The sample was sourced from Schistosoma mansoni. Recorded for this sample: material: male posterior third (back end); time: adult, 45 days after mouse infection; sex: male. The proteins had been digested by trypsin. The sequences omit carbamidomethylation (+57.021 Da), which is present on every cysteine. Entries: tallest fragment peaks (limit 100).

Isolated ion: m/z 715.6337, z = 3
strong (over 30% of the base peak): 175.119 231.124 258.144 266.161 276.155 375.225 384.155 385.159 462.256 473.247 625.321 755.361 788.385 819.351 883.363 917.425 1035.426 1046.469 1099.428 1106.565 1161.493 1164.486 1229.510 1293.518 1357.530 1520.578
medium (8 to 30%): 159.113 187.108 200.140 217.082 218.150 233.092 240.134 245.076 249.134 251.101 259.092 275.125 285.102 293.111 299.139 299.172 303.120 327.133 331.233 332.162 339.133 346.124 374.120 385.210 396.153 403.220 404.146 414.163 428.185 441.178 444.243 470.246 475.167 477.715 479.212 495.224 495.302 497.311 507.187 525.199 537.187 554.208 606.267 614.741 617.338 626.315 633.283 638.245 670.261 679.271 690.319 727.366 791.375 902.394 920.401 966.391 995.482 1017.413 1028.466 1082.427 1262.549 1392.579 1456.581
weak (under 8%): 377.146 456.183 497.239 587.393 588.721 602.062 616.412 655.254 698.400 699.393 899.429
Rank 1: KHHM[Oxidation]M[Oxidation]GETDEEYYSVEK, very high, 99%
Modifications: oxidation on M4 and oxidation on M5
Theoretical neutral mass: 2143.8827 Da
Explained intensity: 60%
Bonds covered: 11 of 16
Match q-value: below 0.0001
Annotated peaks: 159.11 int SV-CO; 187.11 int SV; 217.08 int TD; 233.09 int YS-H2O; 245.08 int DE; 249.13 b2-NH3+; 251.10 int YS; 258.14 y2-H2O+; 259.09 int EE; 266.16 b2+; 275.13 int HH; 276.16 y2+; 285.10 int HM[Oxidation]; 293.11 int EY; 299.14 int YY-CO; 327.13 int YY; 346.12 int ETD; 374.12 int DEE; 375.23 y3+; 385.21 b3-H2O+; 396.15 int YYS-H2O; 403.22 b3+; 414.16 int YYS; 444.24 y4-H2O+; 462.26 y4+; 475.17 int ETDE; 479.21 int YSVE; 537.19 int DEEY; 614.74 b10++; 625.32 y5+; 670.26 b11-H2O++; 679.27 b11++; 690.32 b6-CH4SO+; 788.39 y6+; 883.36 b7+; 899.43 y7-H2O+; 917.43 y7+; 920.40 b8-CH4SO+; 966.39 b8-H2O+; 1028.47 y8-H2O+; 1035.43 b9-CH4SO+; 1046.47 y8+; 1099.43 b9+; 1161.49 y9+; 1262.55 y10+; 1293.52 b11-CH4SO+; 1357.53 b11+; 1456.58 b12-CH4SO+; 1520.58 b12+